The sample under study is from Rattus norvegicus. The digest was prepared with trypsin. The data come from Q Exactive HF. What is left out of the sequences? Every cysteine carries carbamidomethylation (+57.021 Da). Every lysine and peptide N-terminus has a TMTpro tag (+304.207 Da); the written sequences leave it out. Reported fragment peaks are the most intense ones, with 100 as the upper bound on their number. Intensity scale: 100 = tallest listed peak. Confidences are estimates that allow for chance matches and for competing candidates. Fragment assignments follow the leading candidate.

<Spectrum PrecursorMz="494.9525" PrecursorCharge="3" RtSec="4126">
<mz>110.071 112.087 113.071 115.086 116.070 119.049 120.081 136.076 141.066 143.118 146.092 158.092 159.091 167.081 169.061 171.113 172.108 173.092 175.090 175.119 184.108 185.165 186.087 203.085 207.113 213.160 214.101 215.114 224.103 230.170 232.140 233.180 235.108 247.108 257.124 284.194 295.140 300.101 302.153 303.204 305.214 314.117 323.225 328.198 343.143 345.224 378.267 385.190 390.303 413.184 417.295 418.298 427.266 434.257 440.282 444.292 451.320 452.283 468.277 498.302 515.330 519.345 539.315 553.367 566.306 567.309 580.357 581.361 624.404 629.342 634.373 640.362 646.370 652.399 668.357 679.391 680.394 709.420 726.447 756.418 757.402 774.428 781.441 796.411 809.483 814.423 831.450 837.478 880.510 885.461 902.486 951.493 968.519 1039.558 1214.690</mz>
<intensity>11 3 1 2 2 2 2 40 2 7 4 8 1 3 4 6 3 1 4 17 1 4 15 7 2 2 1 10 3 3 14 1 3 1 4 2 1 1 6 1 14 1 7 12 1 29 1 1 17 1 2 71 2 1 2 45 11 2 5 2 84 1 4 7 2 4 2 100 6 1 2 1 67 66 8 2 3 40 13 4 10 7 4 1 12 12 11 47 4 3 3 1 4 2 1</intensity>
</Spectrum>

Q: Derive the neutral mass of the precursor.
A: Neutral mass = 3 × (m/z − 1.00728) = 1481.836 Da.

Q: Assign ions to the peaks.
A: 175.119 = y1, 232.140 = y2, 345.224 = y3, 444.292 = y4, 515.330 = y5, 646.370 = y6, 774.428 = y7, 831.450 = y8, 902.486 = y9, 418.298 = b1, 581.361 = b2, 652.399 = b3, 709.420 = b4, 837.478 = b5, 968.519 = b6, 1039.558 = b7, 158.092 = y1-NH3, 215.114 = y2-NH3, 328.198 = y3-NH3, 427.266 = y4-NH3, 498.302 = y5-NH3, 629.342 = y6-NH3, 757.402 = y7-NH3, 814.423 = y8-NH3, 885.461 = y9-NH3, 951.493 = b6-NH3, 390.303 = a1, 553.367 = a2, 624.404 = a3, 809.483 = a5, 143.118 = internal AV-CO, 171.113 = internal AV, 175.090 = internal MA-CO, 185.165 = internal VL-CO, 186.087 = internal GQ, 203.085 = internal MA, 207.113 = internal YA-CO, 213.160 = internal VL, 235.108 = internal YA, 257.124 = internal AGQ, 284.194 = internal AVL, 302.153 = internal MAV, 112.087 = imm. R-NH3, 136.076 = imm. Y, 305.214 = tag ion

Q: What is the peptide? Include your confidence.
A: IYAGQMAVLGR
Probability: 0.99